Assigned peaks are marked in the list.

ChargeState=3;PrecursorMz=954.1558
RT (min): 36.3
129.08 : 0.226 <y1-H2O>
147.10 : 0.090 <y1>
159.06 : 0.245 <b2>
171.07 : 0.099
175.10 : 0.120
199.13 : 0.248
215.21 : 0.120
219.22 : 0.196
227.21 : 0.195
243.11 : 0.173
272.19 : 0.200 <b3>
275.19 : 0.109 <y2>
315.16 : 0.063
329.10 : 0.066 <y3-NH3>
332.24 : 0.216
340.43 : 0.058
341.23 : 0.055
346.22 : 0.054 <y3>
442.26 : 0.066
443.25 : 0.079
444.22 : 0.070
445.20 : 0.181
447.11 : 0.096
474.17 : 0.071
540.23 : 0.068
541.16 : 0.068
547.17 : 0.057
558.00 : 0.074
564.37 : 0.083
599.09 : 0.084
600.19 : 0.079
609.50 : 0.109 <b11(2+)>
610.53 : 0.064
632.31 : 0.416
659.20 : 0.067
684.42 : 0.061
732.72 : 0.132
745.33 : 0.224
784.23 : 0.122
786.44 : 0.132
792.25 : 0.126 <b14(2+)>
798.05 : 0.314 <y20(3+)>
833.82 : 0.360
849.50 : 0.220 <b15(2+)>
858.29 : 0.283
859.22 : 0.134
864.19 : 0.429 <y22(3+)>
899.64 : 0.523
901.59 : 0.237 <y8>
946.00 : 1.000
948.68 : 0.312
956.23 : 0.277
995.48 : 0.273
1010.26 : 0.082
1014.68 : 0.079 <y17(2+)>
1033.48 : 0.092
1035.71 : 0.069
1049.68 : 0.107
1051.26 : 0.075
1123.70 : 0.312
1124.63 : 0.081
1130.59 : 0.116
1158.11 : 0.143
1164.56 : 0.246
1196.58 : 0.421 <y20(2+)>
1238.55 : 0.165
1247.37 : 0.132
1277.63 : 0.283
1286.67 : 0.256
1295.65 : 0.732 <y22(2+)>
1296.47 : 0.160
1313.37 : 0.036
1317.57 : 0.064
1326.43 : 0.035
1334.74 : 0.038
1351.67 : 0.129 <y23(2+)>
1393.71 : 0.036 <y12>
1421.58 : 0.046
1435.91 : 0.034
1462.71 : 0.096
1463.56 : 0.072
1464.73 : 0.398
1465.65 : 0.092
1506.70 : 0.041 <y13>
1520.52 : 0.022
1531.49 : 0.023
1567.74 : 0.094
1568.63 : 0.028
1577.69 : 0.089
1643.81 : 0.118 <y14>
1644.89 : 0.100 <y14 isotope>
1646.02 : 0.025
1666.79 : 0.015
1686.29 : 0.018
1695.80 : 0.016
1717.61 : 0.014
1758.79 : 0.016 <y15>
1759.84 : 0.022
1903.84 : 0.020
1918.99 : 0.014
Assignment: SALPTPHEIRN(deam)HLDDYVIGQEQAKK, 95%
Mods: deamidation on N11
Theoretical neutral mass: 2859.4515 Da
Precursor mass error: -2.1 ppm
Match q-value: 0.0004

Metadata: Enzymatic digestion was performed using trypsin. The measurements used Orbitrap Fusion as the mass spectrometer and HCD for fragmentation. Fragment tolerance: 0.5 m/z.